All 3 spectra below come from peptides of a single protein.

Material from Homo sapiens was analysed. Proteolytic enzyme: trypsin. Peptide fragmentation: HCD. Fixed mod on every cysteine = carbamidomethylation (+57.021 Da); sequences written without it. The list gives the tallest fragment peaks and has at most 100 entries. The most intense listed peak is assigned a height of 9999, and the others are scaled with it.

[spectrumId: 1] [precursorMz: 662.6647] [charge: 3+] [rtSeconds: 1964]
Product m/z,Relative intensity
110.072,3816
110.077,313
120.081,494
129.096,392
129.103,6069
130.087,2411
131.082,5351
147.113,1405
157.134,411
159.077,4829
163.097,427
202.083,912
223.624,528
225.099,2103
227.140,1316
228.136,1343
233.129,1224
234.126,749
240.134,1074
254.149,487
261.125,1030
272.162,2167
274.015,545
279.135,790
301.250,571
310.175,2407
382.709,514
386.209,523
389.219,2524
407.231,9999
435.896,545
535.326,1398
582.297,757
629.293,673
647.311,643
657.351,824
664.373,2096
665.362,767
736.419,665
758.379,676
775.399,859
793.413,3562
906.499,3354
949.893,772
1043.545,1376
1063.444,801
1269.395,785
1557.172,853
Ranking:
* SALNSHSM[Oxidation]VHIEEKPYK - near certain
Identified fragments:
immonium H 110.072
y1-H2O 129.103
y1-NH3 130.087
a2 131.082
y1 147.113
b2 159.077
internal NS 202.083
internal SH 225.099
internal LN 228.136
internal PY-CO 233.129
b3-H2O 254.149
internal PY 261.125
b3 272.162
y2 310.175
b4 386.209
y3-H2O 389.219
y3 407.231
y4 535.326
y5 664.373
y6-H2O 775.399
y6 793.413
y7 906.499
y8 1043.545

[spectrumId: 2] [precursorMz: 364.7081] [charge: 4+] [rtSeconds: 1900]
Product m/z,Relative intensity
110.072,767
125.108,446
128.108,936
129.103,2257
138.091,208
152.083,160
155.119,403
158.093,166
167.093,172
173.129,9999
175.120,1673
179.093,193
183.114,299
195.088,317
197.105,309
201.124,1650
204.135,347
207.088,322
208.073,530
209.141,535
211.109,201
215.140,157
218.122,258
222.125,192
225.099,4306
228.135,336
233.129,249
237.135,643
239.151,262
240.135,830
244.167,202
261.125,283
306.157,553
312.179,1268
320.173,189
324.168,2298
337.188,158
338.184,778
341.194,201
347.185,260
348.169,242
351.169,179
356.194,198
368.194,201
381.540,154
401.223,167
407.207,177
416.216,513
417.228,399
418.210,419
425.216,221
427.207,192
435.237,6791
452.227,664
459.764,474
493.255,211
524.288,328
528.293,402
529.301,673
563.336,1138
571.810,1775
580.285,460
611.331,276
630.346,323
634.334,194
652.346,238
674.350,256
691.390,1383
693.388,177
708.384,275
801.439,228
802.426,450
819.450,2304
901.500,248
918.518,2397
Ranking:
* LSISHVQQKPYR - near certain
Identified fragments:
immonium H 110.072
y1-NH3 158.093
a2 173.129
y1 175.120
b2-H2O 183.114
internal SH-CO 197.105
b2 201.124
internal SH-H2O 207.088
internal HV-CO 209.141
y3++ 218.122
internal SH 225.099
internal VQ 228.135
internal PY-CO 233.129
internal HV 237.135
internal PY 261.125
internal SHV-H2O 306.157
y2-H2O 320.173
internal SHV 324.168
y2 338.184
internal VQQ 356.194
y9+++ 381.540
y3-H2O 417.228
y3-NH3 418.210
internal SISH 425.216
y3 435.237
internal SHVQ 452.227
y7++ 459.764
internal HVQQ 493.255
y8++ 528.293
y4 563.336
y9++ 571.810
y5 691.390
y6-NH3 802.426
y6 819.450
y7-NH3 901.500
y7 918.518

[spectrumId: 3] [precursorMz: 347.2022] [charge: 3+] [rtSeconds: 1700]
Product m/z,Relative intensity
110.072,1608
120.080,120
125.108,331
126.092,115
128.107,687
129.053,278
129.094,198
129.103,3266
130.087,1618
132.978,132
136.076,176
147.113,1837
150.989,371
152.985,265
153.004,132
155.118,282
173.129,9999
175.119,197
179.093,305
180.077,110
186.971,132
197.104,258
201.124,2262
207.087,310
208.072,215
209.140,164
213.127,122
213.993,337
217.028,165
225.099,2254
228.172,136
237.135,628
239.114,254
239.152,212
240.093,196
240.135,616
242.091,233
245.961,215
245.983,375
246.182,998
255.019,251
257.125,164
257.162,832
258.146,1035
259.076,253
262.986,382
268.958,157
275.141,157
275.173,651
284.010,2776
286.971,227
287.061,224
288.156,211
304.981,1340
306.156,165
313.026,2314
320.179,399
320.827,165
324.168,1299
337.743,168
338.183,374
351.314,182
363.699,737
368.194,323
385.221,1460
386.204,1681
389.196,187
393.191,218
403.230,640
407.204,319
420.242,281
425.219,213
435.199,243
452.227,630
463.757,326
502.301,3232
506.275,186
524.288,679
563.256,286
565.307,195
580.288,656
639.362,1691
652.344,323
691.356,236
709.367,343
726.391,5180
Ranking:
* LSISHVQQK - near certain
Identified fragments:
immonium H 110.072
y1-H2O 129.103
y1-NH3 130.087
y1 147.113
a2 173.129
internal SH-CO 197.104
b2 201.124
internal SH-H2O 207.087
internal HV-CO 209.140
internal SH 225.099
internal HV 237.135
internal QQ 257.125
y2-H2O 257.162
y2-NH3 258.146
y2 275.173
internal SIS 288.156
internal SHV-H2O 306.156
y5++ 320.179
internal SHV 324.168
internal ISH 338.183
y6++ 363.699
y3-H2O 385.221
y3-NH3 386.204
y3 403.230
y7++ 420.242
internal SISH 425.219
internal SHVQ 452.227
y8++ 463.757
y4 502.301
y5 639.362
y6-NH3 709.367
y6 726.391

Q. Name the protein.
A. Zinc finger protein 221 (ZNF221, Q9UK13).

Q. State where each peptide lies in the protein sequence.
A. LSISHVQQK (160-168), LSISHVQQKPYR (160-171), SALNSHSMVHIEEKPYK (351-367).

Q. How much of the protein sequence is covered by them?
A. The sequence coverage is 29 of 617 residues, equal to 5%.